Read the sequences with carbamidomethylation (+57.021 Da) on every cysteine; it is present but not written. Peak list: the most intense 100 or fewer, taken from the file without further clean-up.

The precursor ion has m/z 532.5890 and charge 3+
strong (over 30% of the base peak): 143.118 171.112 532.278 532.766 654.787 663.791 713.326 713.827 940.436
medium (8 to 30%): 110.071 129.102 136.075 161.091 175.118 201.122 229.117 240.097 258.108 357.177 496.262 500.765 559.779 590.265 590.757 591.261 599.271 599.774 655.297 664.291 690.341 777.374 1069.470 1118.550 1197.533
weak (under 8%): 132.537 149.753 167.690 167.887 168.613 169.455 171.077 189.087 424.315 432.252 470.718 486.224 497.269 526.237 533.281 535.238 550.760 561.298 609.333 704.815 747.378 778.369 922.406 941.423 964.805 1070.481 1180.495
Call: AVVEQEYSEEREK [near certain, 99%]
Modified residues: none | Elemental formula: C67H106N18O27 | Mass error: -1.4 ppm | Matched intensity: 71%
Interpreted peaks: [(129.102, "y1-H2O"), (136.075, "imm Y"), (143.118, "a2"), (171.112, "b2"), (201.122, "internal VE-CO"), (229.117, "internal VE"), (240.097, "internal EQ-H2O"), (258.108, "internal EQ"), (357.177, "internal VEQ"), (432.252, "y3"), (470.718, "y7++"), (526.237, "y8-H2O++"), (535.238, "y8++"), (561.298, "y4"), (590.265, "y9-H2O++"), (590.757, "y9-NH3++"), (591.261, "y9-NH3++ M+1"), (599.271, "y9++"), (599.774, "y9++ M+1"), (654.787, "y10-H2O++"), (663.791, "y10++"), (664.291, "y10++ M+1"), (690.341, "y5"), (704.815, "y11-NH3++"), (713.326, "y11++"), (713.827, "y11++ M+1"), (777.374, "y6"), (940.436, "y7"), (1069.470, "y8"), (1070.481, "y8 M+1"), (1180.495, "y9-NH3"), (1197.533, "y9")]

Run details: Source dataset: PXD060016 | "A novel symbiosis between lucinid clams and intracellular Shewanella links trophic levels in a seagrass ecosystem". Sample conditions: organism: Loripes orbiculatus with symbionts (Candidatus Thiodiazotropha taylori, Shewanella sp.); material: gill tissue; setting: intertidal seagrass sediment. Protease used: trypsin. Mass spectrometer: Q Exactive HF. Fragmentation method: HCD.